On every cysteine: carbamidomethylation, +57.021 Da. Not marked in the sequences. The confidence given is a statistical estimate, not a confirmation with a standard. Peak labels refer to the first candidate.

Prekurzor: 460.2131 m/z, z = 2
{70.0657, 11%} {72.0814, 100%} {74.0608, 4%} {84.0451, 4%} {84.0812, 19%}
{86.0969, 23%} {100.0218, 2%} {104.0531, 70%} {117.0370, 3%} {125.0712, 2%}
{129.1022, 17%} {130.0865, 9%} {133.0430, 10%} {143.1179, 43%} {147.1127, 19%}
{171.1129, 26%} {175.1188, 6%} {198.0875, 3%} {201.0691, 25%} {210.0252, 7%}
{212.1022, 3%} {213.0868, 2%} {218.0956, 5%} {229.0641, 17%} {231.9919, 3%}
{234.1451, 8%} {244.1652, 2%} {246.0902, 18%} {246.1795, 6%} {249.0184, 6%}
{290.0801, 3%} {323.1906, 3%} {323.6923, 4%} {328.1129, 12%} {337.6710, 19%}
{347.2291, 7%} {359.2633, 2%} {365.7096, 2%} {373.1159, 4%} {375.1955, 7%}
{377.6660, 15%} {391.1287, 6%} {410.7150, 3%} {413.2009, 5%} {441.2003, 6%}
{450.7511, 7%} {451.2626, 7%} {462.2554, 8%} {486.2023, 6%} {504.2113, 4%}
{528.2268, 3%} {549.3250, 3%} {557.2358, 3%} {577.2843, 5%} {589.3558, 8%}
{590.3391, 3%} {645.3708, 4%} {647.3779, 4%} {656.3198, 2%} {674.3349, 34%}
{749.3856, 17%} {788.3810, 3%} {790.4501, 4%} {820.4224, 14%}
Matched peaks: y1 = 147.1127, y2 = 234.1451, y3 = 347.2291, y4 = 462.2554, y5 = 577.2843, y6 = 674.3349, y6++ = 337.6710, y7 = 788.3810, b2 = 246.0902, y1-H2O = 129.1022, y1-NH3 = 130.0865, y6-H2O = 656.3198, b2-NH3 = 229.0641, a2 = 218.0956, internal PDD = 328.1129, internal PDDL = 441.2003, internal PDDLS = 528.2268, P immonium = 70.0657, K-NH3 immonium = 84.0812, L/I immonium = 86.0969, M immonium = 104.0531
Best candidate: MNPDDLSK (firm, 99%)
Mods: none
Molecular formula: C37H62N10O15S
Calculated mass: 918.4117 Da
Intensity explained: 44%
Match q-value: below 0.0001
Protein: Multidrug resistance protein MexB (mexB, P52002)
Protein positions: 780-787
Protein's organism: Pseudomonas aeruginosa
Probable co-eluting peptide: VACETLVK [z=2] - b2 = 171.1129, y2 = 246.1795, y3 = 359.2633, y5 = 589.3558, y6 = 749.3856, y7 = 820.4224

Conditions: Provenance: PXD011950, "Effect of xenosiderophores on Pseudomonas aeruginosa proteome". The sample was prepared from Pseudomonas aeruginosa PAO1. enzyme=trypsin. Instrument of acquisition: Q Exactive.